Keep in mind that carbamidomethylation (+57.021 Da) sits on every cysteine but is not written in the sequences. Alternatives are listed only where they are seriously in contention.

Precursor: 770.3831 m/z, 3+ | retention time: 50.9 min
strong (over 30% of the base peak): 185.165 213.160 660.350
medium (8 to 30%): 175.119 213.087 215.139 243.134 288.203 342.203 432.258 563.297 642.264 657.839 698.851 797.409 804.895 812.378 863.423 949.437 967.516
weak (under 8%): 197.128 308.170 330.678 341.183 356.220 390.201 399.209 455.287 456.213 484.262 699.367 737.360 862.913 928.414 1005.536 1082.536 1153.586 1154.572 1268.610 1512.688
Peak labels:
y1 +R: 175.119
y4 +SLG: 432.258
y5 +M: 563.297
y6 +P: 660.350
y6^2+: 330.678
y7 +H: 797.409
y7^2+: 399.209
y9 +GL: 967.516
y9^2+: 484.262
y10 +D: 1082.536
y11 +A: 1153.586
y12 +D: 1268.610
y13^2+ +K: 698.851
y15^2+ +PD: 804.895
y20^3+: 737.360
b2 +VL: 213.160
b3 +E: 342.203
b4 +L: 455.287
y7-H2O^2+: 390.201
a2: 185.165
internal-DP: 213.087
internal-LE-CO: 215.139
internal-LE: 243.134
internal-GLH: 308.170
internal-PDK: 341.183
internal-LEL: 356.220
internal-DPDK: 456.213
Best match: VLELMDPDKDADGLHPMSLGR
Certainty: 99%
Competing matches: n/a
Modified residues: none
Monoisotopic mass: 2308.1192 Da
Cleavages seen: 15 of 20
Protein: Bifunctional protein FolD (folD, A0ABY6IAA0)

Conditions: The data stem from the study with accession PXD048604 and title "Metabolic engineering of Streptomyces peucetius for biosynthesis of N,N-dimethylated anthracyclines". The origin of the sample is Streptomyces peucetius subsp. caesius. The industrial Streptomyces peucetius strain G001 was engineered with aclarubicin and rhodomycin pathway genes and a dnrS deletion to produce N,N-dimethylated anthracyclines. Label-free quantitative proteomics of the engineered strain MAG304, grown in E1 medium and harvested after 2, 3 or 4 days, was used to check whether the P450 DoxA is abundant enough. Protease used: trypsin. Fragmentation: HCD; instrument: Q Exactive HF.